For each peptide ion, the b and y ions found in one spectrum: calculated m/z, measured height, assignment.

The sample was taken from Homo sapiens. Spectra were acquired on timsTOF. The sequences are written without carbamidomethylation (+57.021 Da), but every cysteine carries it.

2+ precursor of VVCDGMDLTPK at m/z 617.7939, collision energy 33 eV
244.166 23 y(2)
345.213 43 y(3)
359.175 63 b(3)
458.297 84 y(4)
474.202 39 b(4)
573.324 68 y(5)
662.264 33 b(6)
704.365 20 y(6)
761.386 89 y(7)
876.413 26 y(8)
1036.444 100 y(9)
1135.512 60 y(10)

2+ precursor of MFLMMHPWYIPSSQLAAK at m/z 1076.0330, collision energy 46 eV
218.150 56 y(2)
523.241 100 b(4)
654.281 35 b(5)
791.340 45 b(6)
801.446 82 y(8)
888.393 31 b(7)
914.531 60 y(9)
1077.594 93 y(10)
1360.726 54 y(12)
1534.704 53 b(12)

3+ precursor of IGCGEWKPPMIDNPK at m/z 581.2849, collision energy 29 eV
244.166 12 y(2)
331.143 41 b(3)
358.208 28 y(3)
407.710 43 y(7)²⁺
456.236 41 y(8)²⁺
464.721 52 b(8)²⁺
473.235 31 y(4)
520.284 17 y(9)²⁺
586.320 10 y(5)
613.324 34 y(10)²⁺
635.310 18 b(11)²⁺
677.845 42 y(11)²⁺
703.287 21 b(6)
706.356 19 y(12)²⁺
717.360 43 y(6)
786.371 100 y(13)²⁺
814.413 34 y(7)
814.882 31 y(14)²⁺
831.382 13 b(7)
911.466 10 y(8)
1039.560 32 y(9)

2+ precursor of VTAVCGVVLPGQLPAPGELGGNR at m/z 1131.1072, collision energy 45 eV
272.160 61 b(3)
371.229 64 b(4)
403.205 100 y(4)
516.289 35 y(5)
588.281 24 b(6)
645.331 44 y(6)
687.349 38 b(7)
786.418 36 b(8)
799.406 34 y(8)
899.502 90 b(9)
967.496 40 y(10)
996.555 32 b(10)
1053.576 65 b(11)
1080.580 44 y(11)
1181.635 36 b(12)
1208.638 18 y(12)
1294.719 53 b(13)
1362.712 61 y(14)
1475.797 31 y(15)
1574.865 76 y(16)

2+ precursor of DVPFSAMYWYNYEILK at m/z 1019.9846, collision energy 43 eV
260.197 65 y(2)
312.155 61 b(3)
373.281 55 y(3)
459.224 45 b(4)
502.324 50 y(4)
546.256 37 b(5)
617.293 26 b(6)
748.333 30 b(7)
779.430 30 y(6)
911.397 49 b(8)
942.493 100 y(7)
1097.476 36 b(9)
1128.572 63 y(8)
1291.636 30 y(9)
1422.676 25 y(10)
1580.745 34 y(12)

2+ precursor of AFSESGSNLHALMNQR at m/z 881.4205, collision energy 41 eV
417.220 74 y(3)
548.261 26 y(4)
661.345 32 y(5)
732.382 100 y(6)
869.441 33 y(7)
982.525 44 y(8)
1030.459 30 b(10)
1101.496 68 b(11)
1345.620 58 b(13)

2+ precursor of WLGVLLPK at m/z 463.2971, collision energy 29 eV
244.166 45 y(2)
300.171 33 b(2)
357.192 47 b(3)
357.250 28 y(3)
456.261 24 b(4)
470.334 99 y(4)
569.345 41 b(5)
569.402 50 y(5)
626.424 92 y(6)
739.508 100 y(7)
779.481 42 b(7)